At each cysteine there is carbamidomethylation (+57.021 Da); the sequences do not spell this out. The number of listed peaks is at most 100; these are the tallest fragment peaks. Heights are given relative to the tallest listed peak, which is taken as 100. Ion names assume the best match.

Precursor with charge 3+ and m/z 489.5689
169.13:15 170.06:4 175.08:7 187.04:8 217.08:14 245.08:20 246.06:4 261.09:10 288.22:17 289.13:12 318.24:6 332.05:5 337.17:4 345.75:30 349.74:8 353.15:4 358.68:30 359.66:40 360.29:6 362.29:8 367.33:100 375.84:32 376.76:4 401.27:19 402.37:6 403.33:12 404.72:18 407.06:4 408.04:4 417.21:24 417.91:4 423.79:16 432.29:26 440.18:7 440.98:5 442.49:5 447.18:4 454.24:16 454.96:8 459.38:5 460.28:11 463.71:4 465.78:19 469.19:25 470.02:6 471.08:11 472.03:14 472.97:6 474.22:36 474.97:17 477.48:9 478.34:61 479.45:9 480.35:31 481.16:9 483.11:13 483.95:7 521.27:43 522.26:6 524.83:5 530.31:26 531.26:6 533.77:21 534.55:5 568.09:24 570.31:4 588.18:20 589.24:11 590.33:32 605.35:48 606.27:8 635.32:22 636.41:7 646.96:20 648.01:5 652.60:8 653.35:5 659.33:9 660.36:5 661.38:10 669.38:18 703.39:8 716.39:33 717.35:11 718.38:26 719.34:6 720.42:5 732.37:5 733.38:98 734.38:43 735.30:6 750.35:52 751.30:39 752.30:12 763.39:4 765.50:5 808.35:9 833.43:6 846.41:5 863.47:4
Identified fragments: y1 (175.08), y2 (288.22), y6++ (358.68), b6-H2O++ (367.33), y3 (401.27), y3 M+1 (402.37), b7++ (404.72), y7++ (440.18), b8-H2O++ (460.28), b8++ or b4-H2O (469.19), y4 (530.31), y4 M+1 (531.26), b9++ (533.77), b5 (588.18), b10++ (590.33), b11++ (646.96), y5 (659.33), y5 M+1 (660.36), y6 (716.39), y6 M+1 (717.35), b7 (808.35)
Peptide candidates:
1. HYADTYGEELLR, 99%
Molecular formula: C65H95N17O22
Error: +0.8 ppm
Share of listed intensity explained: 27%
Backbone bonds with an ion: 7 of 11
Order taken from the database: H1-T5

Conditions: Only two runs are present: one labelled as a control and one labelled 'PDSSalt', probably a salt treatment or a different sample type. The peptides come from proteins digested with trypsin. Ions fragmented via CID. Fragment masses are of low resolution, good to about 0.5 m/z.